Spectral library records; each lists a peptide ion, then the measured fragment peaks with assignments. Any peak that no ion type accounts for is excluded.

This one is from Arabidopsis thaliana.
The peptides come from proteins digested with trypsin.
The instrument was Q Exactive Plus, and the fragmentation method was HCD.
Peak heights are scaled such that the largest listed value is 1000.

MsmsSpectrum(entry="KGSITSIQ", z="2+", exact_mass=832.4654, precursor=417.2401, mzs=[101.071,130.050,147.076,173.129,183.113,186.123,201.123,215.139,243.133,260.161,273.155,358.245,368.229,386.240,469.277,546.325,556.308,574.319,659.408,687.406], intensities=[107,1000,845,58,53,52,55,53,33,48,55,54,34,56,56,32,126,127,69,31], ann=["imm. Q","y1-NH3+","y1+","internal SI-CO","internal SI-H2O","b2+","internal SI","internal IT","y2-NH3+","y2+","b3+","a4+","b4-H2O+","b4+","b5-H2O+","a6+","b6-H2O+","b6+","a7+","b7+"])
Confidence in the match: very high

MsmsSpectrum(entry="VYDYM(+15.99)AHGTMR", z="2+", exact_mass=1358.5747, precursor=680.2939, mzs=[110.072,136.076,175.119,235.144,251.102,263.140,279.098,301.147,306.159,336.665,378.164,407.206,410.182,426.133,459.715,464.228,491.713,517.231,549.230,584.261,601.287,672.324,755.361,819.359,918.422,1033.453,1097.453,1196.520], intensities=[86,1000,196,418,99,104,130,81,35,37,215,37,37,48,76,292,67,61,47,31,282,320,274,51,175,277,59,43], ann=["imm. H","imm. Y","y1+","a2+","internal YD-CO","b2+","internal YD","y5++","y2+","y6++","b3+","y3+","y7++","internal DYM(+15.99)","y8-CH4SO++","y4+","y8++","y9-CH4SO++","y9++","y5-NH3+","y5+","y6+","y7-CH4SO+","y7+","y8-CH4SO+","y9-CH4SO+","y9+","y10-CH4SO+"])
Confidence in the match: high

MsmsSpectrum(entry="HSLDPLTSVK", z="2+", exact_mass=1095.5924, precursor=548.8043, mzs=[110.072,129.102,130.086,147.113,225.098,434.259,453.209,644.398], intensities=[1000,304,161,224,198,78,167,212], ann=["imm. H","y1-H2O+","y1-NH3+","y1+","b2+","y4+","b4+","y6+"])
Confidence in the match: very high

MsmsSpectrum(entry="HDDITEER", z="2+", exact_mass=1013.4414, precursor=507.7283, mzs=[102.055,110.072,175.119,253.093,304.161,350.110,368.120,534.251,647.336,762.364,877.388], intensities=[43,1000,176,177,177,46,74,57,155,148,210], ann=["imm. E","imm. H","y1+","b2+","y2+","b3-H2O+","b3+","y4+","y5+","y6+","y7+"])
Confidence in the match: very high

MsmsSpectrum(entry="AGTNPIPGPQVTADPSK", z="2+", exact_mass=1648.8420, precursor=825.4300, mzs=[129.066,183.150,198.087,211.144,212.103,216.098,226.119,273.121,325.187,326.147,331.198,344.156,380.195,423.198,424.183,441.210,479.262,536.284,537.267,548.787,554.295,580.310,612.300,618.310,651.349,942.491,999.517,1096.565,1306.695], intensities=[74,389,71,94,150,153,120,71,158,237,420,144,166,83,305,210,288,90,115,216,117,95,98,162,100,111,94,1000,70], ann=["b2+","internal PI-CO","internal TN-H2O","internal PI","b3-H2O+","internal TN","internal PQ","internal GTN","internal NPI","b4-H2O+","y3+","b4+","internal PGPQ","b5-H2O+","b5-NH3+","b5+","internal PGPQV","b6-H2O+","b6-NH3+","y11++","b6+","internal PGPQVT","internal PQVTAD","y6+","b7+","y9+","y10+","y11+","y13+"])
Confidence in the match: very high